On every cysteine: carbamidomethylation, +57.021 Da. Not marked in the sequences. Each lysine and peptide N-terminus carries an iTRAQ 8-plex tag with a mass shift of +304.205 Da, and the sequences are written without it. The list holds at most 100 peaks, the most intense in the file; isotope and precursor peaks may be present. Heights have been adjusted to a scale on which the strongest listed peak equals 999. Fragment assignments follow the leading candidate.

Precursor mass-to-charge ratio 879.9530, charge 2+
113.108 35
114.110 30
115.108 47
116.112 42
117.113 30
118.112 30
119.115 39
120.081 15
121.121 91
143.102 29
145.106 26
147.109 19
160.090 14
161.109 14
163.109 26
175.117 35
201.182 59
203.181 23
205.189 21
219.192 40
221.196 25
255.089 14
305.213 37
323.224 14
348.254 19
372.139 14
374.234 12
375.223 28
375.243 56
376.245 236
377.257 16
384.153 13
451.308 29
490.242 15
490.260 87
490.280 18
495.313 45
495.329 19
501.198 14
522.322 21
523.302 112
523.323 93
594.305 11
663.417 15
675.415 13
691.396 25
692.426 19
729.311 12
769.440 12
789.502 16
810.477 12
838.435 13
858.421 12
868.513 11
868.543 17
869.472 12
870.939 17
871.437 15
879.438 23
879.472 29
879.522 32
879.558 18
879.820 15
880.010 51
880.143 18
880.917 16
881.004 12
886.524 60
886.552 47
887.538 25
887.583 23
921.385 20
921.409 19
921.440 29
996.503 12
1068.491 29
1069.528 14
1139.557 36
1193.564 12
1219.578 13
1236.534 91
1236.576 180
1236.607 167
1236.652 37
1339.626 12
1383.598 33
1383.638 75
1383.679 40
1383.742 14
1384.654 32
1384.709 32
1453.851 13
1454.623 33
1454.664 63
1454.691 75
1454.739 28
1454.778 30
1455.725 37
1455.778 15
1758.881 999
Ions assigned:
- parent, 1758.881
- b1, 376.245
- y12, 1236.576
- b2, 523.323
- reporter, 121.121
- y4, 490.260
- y13, 1383.638
- reporter, 115.108
- reporter, 116.112
- reporter, 119.115
- intact tag, 305.213
- reporter, 113.108
- y1, 175.117
- reporter, 114.110
- reporter, 117.113
- reporter, 118.112
- y10, 1068.491
- y9, 921.440
- b4, 691.396
- a1, 348.254
- a2, 495.329
- parent-H2O^2+, 870.939
- parent-H2O^2+ isotope, 871.437
- y12-NH3, 1219.578
Putative IDs:
  AFPAFGTTGDDVTR, probability 0.99
Monoisotopic mass: 1757.8891 Da
Mass error: +1.3 ppm
Bond coverage: 6 of 13
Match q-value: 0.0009
Precursor neutral mass: 1757.891 Da

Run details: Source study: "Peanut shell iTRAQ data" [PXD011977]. Derived from Arachis hypogaea. Sample details: run type: fraction series; material: shell; extract: high-pH reversed-phase peptide fraction; itraq channels: mixed treatment conditions. Proteolysis was carried out with trypsin. Which instrument? TripleTOF 5600.